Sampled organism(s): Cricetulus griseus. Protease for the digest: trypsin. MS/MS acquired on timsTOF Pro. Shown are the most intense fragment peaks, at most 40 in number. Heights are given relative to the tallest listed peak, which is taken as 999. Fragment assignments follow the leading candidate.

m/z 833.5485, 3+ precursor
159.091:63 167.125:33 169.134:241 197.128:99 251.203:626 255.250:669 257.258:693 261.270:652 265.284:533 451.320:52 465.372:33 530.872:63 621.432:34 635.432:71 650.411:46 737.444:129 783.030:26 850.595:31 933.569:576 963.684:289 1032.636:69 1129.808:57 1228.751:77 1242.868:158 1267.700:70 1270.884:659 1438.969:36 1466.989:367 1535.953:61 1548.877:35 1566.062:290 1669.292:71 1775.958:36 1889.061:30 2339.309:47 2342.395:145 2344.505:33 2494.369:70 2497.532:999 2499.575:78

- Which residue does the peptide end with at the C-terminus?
  Lysine, written K.

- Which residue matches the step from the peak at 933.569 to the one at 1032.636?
  The interval measures 99.067 and matches valine (V), residue mass 99.068.

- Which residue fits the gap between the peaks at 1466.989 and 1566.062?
  Gap: 99.073 | Match: valine (V) | Residue mass: 99.068

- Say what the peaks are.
  451.320 -> y1; 650.411 -> y3; 737.444 -> y4; 933.569 -> y6; 1032.636 -> y7; 1228.751 -> y9; 1535.953 -> y12; 850.595 -> b2; 963.684 -> b3; 530.872 -> b4^2; 1270.884 -> b6; 1466.989 -> b8; 1566.062 -> b9

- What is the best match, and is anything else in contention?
  (+304.21)-LK(+304.21)LPPIPVVPVSAQK(+304.21) (confidence 99%)

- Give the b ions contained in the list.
  b2, b3, b4, b6, b8 and b9.

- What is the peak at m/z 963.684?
  m/z 963.684 corresponds to b3, i.e. the first 3 residues (LKL), charge 1+.